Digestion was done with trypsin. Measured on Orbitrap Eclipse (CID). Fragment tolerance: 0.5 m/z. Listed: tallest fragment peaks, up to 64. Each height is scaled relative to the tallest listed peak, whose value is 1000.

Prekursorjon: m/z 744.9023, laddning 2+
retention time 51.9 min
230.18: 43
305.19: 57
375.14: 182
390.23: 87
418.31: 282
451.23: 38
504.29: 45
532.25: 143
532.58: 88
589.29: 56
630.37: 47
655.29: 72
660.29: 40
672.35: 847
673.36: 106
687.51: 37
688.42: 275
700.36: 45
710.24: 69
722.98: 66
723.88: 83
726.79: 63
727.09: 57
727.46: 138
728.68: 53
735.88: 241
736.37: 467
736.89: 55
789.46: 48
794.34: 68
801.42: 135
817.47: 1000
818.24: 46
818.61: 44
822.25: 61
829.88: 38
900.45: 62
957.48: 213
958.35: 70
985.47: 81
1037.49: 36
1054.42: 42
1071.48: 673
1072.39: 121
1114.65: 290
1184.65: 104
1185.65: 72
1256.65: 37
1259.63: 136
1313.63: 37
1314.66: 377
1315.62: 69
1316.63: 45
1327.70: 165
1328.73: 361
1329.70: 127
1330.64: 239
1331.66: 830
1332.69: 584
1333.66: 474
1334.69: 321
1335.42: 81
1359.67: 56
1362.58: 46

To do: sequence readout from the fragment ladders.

In neutral form, the 2+ precursor at m/z 744.9023 has a mass of 1487.790 Da.

The y series is read from the C-terminus and starts from water plus a proton (19.018):
y ion 375.14: +356.12 = an unassigned stretch
y ion 672.35: +297.21 = a gap that may be C(+57.02) + H (this step gives no order)
y ion 801.42: +129.07 = E
y ion 900.45: +99.03 = V
y ion 957.48: +57.03 = G
y ion 1071.48: +114.00 = N
MH+ exceeds the last y ion by 417.32, corresponding to L/I with the terminal +304.21

b series, read from the N-terminus, beginning at a proton (1.007):
b1 418.31: +417.30 = L/I with the terminal +304.21
b2 532.25: +113.94 = N
b3 589.29: +57.04 = G
b4 688.42: +99.13 = V
b5 817.47: +129.05 = E
b7 985.47: +168.00 = a gap that may be A + P (this step gives no order)
b8 1114.65: +129.18 = E
b9 1185.65: +71.00 = A
b10 1314.66: +129.01 = E
Subtracting water and the last b ion from MH+: 156.13 = R

That gives (+304.21)-LNGVE[168.00]EAER; these steps do not settle the rest. L = Leu or Ile.

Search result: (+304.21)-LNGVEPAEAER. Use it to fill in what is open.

PA accounts for the 168.00 gap (calc. 168.090).
The peptide's calculated mass is 1487.790 Da.

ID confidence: very strong, 99%
Interpreted peaks:
  375.14 y3
  672.35 y6
  801.42 y7
  900.45 y8
  957.48 y9
  1071.48 y10
  418.31 b1
  532.25 b2
  589.29 b3
  688.42 b4
  817.47 b5
  985.47 b7
  1114.65 b8
  1185.65 b9
  1314.66 b10
  655.29 y6-NH3
  1054.42 y10-NH3
  390.23 a1
  789.46 a5
  736.37 precursor-H2O 2+
  673.36 y6 13C
  958.35 y9 13C
  1072.39 y10 13C
  1315.62 b10 13C